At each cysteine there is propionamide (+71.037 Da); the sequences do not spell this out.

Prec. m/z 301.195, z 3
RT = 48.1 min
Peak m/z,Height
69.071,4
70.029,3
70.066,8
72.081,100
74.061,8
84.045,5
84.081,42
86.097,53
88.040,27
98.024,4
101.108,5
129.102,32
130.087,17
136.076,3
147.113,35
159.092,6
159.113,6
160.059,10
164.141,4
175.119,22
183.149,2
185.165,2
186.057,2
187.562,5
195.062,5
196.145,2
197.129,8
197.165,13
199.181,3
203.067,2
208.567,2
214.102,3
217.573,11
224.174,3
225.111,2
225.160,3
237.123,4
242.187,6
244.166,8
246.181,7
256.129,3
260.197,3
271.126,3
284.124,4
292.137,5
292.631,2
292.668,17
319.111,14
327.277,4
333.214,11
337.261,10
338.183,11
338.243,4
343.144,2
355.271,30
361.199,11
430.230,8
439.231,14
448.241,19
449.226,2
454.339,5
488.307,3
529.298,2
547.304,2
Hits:
  KLIVDSVK | firm
Modified residues: none | Formula: C41H76N10O12 | Intensity explained: 64% | Bond coverage: 6 of 7 | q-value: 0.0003 | Species: Homo sapiens | Residues whose order the peaks leave open: K1-L2
Assigned peaks:
147.113: y1
74.061: y1++
246.181: y2
333.214: y3
448.241: y4
547.304: y5
242.187: b2
355.271: b3
454.339: b4
129.102: y1-H2O
130.087: y1-NH3
430.230: y4-H2O
529.298: y5-H2O
224.174: b2-H2O
225.160: b2-NH3
337.261: b3-H2O
338.243: b3-NH3
101.108: a1
327.277: a3
203.067: DS internal
72.081: V immonium
84.081: K-NH3 immonium
86.097: L/I immonium
88.040: D immonium

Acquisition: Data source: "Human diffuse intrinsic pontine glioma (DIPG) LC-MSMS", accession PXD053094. In terms of species, the sample is from Homo sapiens. Experimental condition: material: anti-Flag immunoprecipitate from whole-cell lysate; extract: Flag affinity pull-down, SDS-PAGE gel bands. Peptides were generated by digestion with trypsin. Mass spectrometer Q Exactive HF, fragmentation HCD.